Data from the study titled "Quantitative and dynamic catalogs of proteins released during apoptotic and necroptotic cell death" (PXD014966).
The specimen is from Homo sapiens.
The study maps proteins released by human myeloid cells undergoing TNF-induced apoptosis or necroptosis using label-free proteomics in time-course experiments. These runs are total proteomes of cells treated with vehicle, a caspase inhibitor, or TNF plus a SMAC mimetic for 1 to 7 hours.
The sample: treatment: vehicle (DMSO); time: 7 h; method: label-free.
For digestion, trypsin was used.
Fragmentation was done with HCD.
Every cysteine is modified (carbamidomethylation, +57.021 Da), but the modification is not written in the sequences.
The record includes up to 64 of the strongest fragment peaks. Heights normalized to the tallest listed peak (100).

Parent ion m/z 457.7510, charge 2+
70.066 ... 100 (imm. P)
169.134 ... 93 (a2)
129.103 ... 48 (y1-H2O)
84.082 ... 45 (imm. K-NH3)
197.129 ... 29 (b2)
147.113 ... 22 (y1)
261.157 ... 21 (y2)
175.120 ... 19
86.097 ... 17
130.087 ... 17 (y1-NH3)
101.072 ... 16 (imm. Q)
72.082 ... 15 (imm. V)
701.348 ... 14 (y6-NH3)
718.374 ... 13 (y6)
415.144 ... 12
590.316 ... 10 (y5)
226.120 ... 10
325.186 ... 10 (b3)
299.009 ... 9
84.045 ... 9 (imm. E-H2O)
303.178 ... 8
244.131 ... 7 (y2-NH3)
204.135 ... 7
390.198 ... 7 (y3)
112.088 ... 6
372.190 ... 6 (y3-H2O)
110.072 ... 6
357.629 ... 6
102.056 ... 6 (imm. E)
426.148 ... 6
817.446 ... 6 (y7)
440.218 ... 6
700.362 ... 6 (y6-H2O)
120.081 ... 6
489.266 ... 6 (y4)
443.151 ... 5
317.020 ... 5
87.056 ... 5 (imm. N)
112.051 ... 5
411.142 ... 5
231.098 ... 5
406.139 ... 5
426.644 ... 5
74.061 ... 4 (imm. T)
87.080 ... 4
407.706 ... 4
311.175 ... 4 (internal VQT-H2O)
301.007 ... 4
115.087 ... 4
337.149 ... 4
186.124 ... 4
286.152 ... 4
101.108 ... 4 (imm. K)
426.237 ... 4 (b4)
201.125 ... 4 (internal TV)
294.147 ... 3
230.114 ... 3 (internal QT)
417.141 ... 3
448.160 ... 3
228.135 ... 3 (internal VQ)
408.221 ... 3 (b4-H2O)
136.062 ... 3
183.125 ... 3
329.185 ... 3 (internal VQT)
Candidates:
- PVQTVENK, probability 99%
Formula: C39H67N11O14
Calculated mass: 913.4869 Da
Matched intensity: 73%
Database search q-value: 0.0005
From protein: Carboxypeptidase D (CPD, O75976)
Protein positions: 1109-1116
Species: Homo sapiens